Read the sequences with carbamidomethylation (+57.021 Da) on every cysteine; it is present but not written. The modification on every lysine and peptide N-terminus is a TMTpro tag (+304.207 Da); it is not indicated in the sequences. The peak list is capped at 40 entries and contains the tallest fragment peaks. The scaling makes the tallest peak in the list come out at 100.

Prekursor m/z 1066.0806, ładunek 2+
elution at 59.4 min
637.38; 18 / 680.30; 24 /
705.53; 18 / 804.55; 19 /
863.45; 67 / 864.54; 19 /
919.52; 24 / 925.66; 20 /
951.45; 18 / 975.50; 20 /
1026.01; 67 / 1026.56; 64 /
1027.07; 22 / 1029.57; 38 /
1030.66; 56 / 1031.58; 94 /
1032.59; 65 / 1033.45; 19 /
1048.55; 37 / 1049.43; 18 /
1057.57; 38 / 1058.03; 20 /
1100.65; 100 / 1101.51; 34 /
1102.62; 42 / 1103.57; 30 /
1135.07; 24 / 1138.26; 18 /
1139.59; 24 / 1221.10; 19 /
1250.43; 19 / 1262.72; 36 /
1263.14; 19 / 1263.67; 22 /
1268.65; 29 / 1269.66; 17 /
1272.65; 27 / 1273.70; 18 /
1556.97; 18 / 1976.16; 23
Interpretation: AEAGPEGIAPAPEGEK, 90%
Modifications: only the fixed ones
Chemical formula: C81[13C]14H153N19[15N]4O31
Theoretical neutral mass: 2130.1454 Da
Precursor mass error: +0.6 ppm
Bonds covered: 5 of 15
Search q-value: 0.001
Observed mass: 2130.147 Da
Stretches of unproven order: A1-E6, G7-I8, P10-A11, P12-E13, G14-K16
Assignments:
637.38; 18 <y3+> / 680.30; 24 <?> /
705.53; 18 <?> / 804.55; 19 <?> /
863.45; 67 <y5+> / 864.54; 19 <y5+ M+1> /
919.52; 24 <?> / 925.66; 20 <?> /
951.45; 18 <?> / 975.50; 20 <?> /
1026.01; 67 <?> / 1026.56; 64 <?> /
1027.07; 22 <?> / 1029.57; 38 <b8+> /
1030.66; 56 <?> / 1031.58; 94 <y7+> /
1032.59; 65 <y7+ M+1> / 1033.45; 19 <?> /
1048.55; 37 <?> / 1049.43; 18 <?> /
1057.57; 38 <prec-H2O++> / 1058.03; 20 <prec-NH3++> /
1100.65; 100 <b9+> / 1101.51; 34 <b9+ M+1> /
1102.62; 42 <y8+> / 1103.57; 30 <y8+ M+1> /
1135.07; 24 <?> / 1138.26; 18 <?> /
1139.59; 24 <?> / 1221.10; 19 <?> /
1250.43; 19 <?> / 1262.72; 36 <?> /
1263.14; 19 <?> / 1263.67; 22 <?> /
1268.65; 29 <b11+> / 1269.66; 17 <b11+ M+1> /
1272.65; 27 <y10+> / 1273.70; 18 <y10+ M+1> /
1556.97; 18 <?> / 1976.16; 23 <?>

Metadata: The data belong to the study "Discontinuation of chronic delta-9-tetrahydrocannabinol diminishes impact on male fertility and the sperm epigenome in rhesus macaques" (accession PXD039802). Biological source: Macaca mulatta. Sample details: run type: fraction series; material: seminal fluid; mixed conditions: pre-THC, moderate THC, heavy THC and post-discontinuation samples plus pooled reference. Digestion: trypsin. The instrument was Orbitrap Fusion. Fragments were measured at unit resolution, so match them within 0.5 m/z.